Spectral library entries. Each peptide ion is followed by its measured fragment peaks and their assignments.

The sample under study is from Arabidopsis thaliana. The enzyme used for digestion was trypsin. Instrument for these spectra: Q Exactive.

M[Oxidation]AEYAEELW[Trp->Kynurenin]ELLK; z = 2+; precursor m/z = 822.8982
348.111; 453 / 433.220; 64 / 483.195; 40 a4 / 502.328; 74 y4 / 511.182; 90 b4 / 574.210; 33 / 582.217; 45 b5 / 675.359; 56 / 692.403; 162 y5 / 754.366; 34
790.903; 82 precursor-CH4SO 2+ / 805.495; 127 y6 / 875.422; 46 / 934.531; 209 y7 / 1063.572; 456 y8 / 1077.517; 485 / 1134.609; 880 y9 / 1297.669; 1000 y10 / 1407.693; 322 / 1426.717; 468 y11
Conf.: 0.90

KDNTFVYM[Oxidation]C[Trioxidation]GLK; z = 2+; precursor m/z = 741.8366
317.222; 670 y3 / 441.217; 130 / 468.212; 423 y4 / 519.124; 199 internal-YM[Oxidation]C[Trioxidation]G / 533.285; 45 / 535.776; 40 / 551.251; 99 y5-CH4SO / 561.269; 40 / 567.779; 99 / 571.255; 60
578.296; 84 a5 / 588.278; 199 b5-H2O / 606.291; 194 b5 / 615.251; 301 y5 / 618.191; 45 / 642.324; 45 / 660.341; 79 / 668.857; 59 / 669.349; 103 / 677.364; 177 a6
687.347; 234 b6-H2O / 696.342; 34 / 700.845; 97 / 705.360; 527 b6 / 714.322; 267 y6-CH4SO / 732.823; 54 / 760.302; 35 / 778.314; 1000 y6 / 795.403; 27 / 813.381; 114 y7-CH4SO
840.425; 57 a7 / 851.408; 73 / 868.428; 163 b7 / 877.385; 458 y7 / 913.970; 35 / 914.464; 52 / 951.465; 105 b8-CH4SO / 960.445; 54 / 994.473; 82 / 997.437; 78
1015.461; 137 b8 / 1024.460; 217 y8 / 1058.505; 274 / 1070.534; 69 / 1125.495; 83 y9 / 1135.548; 94 / 1141.504; 73
Conf.: 0.85

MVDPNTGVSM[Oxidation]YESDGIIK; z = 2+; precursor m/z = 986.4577
313.149; 129 / 327.127; 45 / 346.148; 133 b3 / 430.313; 195 / 441.250; 38 / 469.251; 77 / 485.199; 56 / 539.253; 32 / 545.332; 46 y5 / 556.276; 68 internal-PNTGVS
566.243; 35 / 584.272; 97 / 593.246; 33 / 632.365; 163 y6 / 640.284; 35 b6-H2O / 644.247; 41 / 658.282; 63 / 699.335; 44 y13-H2O 2+ / 708.344; 45 y13 2+ / 715.314; 79 b7
743.398; 21 y7-H2O / 756.366; 57 y14-H2O 2+ / 757.339; 60 / 761.413; 133 y7 / 772.878; 122 / 781.895; 169 y15-CH4SO 2+ / 786.261; 21 / 796.365; 67 b8-H2O / 804.876; 370 / 813.887; 905 y15 2+
821.387; 21 / 830.898; 25 / 853.385; 59 / 862.895; 95 y16-NH3 2+ / 871.405; 93 y16 2+ / 899.357; 37 / 903.435; 40 / 924.474; 260 y8 / 933.467; 39 / 953.964; 24
967.446; 39 / 1007.503; 101 y9-CH4SO / 1071.504; 136 y9 / 1094.538; 548 y10-CH4SO / 1140.536; 38 y10-H2O / 1158.541; 1000 y10 / 1193.614; 228 y11-CH4SO / 1197.480; 36 / 1250.632; 414 y12-CH4SO / 1257.605; 209 y11
1314.631; 746 y12 / 1351.686; 264 y13-CH4SO / 1367.595; 56 / 1397.669; 75 y13-H2O / 1415.679; 548 y13 / 1529.710; 220 y14 / 1562.772; 438 y15-CH4SO / 1626.777; 501 y15 / 1741.805; 171 y16
Conf.: 0.99